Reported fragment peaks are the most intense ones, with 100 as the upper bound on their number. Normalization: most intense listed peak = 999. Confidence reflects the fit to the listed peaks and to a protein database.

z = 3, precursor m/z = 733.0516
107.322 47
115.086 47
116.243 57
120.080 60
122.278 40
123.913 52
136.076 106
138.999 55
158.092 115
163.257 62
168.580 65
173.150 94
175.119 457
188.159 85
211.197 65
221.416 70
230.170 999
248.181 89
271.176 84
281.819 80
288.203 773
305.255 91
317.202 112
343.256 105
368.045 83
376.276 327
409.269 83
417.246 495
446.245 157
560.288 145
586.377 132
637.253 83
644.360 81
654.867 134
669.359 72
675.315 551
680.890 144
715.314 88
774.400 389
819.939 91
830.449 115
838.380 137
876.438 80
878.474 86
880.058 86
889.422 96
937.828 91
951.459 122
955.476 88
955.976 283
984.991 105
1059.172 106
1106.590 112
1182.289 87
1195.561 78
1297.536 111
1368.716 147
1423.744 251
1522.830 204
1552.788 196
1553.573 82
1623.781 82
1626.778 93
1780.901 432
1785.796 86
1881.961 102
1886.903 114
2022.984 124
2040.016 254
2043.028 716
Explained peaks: [(175.119, "y1 +R"), (288.203, "y2 +L"), (417.246, "y3 +E"), (774.400, "y6 +ELD"), (889.422, "y7 +D"), (1522.830, "y10 +YLK[TMT6plex]"), (317.202, "b1 +[TMT6plex]-S"), (446.245, "b2 +E"), (560.288, "b3 +N"), (675.315, "b4 +D"), (838.380, "b5 +Y"), (951.459, "b6 +L"), (654.867, "b7++ +K[TMT6plex]"), (1423.744, "b8 +D"), (1552.788, "b9 +E"), (1780.901, "b11 +LD"), (955.476, "b12++ +E"), (158.092, "y1-NH3"), (271.176, "y2-NH3"), (586.377, "int. LK[TMT6plex]D"), (136.076, "Imm-Y"), (230.170, "cleaved tag")]
Rank 1: [TMT6plex]-SENDYLK[TMT6plex]DELDELR
Probability: 99%
Formula: C89[13C]8H155N21[15N]2O34 | Calculated monoisotopic mass: 2196.1316 Da | Intensity explained: 54% | Backbone bonds with an ion: 12 of 13 | Order taken from the database: L10-D11

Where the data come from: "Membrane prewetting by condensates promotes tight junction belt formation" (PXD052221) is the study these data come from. The sample under study is from Canis lupus familiaris. Experimental condition: strain: MDCK-II. Digestion protease: trypsin. The peptides were measured on Orbitrap Fusion Lumos.